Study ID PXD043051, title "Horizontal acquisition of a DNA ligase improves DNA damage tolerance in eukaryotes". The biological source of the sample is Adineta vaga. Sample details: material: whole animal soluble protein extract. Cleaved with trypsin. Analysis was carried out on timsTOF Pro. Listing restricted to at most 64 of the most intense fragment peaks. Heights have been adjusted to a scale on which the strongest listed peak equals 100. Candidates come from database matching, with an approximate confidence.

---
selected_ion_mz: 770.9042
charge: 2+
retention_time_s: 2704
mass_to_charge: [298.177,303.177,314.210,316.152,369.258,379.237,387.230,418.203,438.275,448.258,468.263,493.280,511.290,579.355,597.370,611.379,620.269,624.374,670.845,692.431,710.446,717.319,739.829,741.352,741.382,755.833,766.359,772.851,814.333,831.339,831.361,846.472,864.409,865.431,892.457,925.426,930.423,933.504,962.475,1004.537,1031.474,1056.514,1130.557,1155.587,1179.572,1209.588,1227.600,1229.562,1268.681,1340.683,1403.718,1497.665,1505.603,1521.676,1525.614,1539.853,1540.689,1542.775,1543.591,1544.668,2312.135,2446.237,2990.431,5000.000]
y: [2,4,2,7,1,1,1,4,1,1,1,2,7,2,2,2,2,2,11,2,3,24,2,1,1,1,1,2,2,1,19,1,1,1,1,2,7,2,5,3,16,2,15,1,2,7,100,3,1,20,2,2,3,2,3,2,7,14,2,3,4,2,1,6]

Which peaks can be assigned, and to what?
1227.600 [y(11)], 717.319 [y(6)], 1340.683 [y(12)], 831.361 [y(7)], 1031.474 [y(9)], 1130.557 [y(10)], 670.845 [y(12)++], 930.423 [y(8)], 511.290 [internal PVTVN], 1209.588 [y(11)-H2O], 303.177 [y(2)], 418.203 [y(3)], 710.446 [b(7)], 692.431 [b(7)-H2O], 298.177 [internal PVT], 620.269 [y(5)], 611.379 [b(6)], 814.333 [y(7)-NH3], 314.210 [b(3)]

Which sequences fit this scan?
1. TVIPVTVNPSDDQR - firm

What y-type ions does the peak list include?
y2, y3, y5, y6, y7, y8, y9, y10, y11 and y12.

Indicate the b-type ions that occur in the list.
b3, b6 and b7.

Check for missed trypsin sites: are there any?
Zero.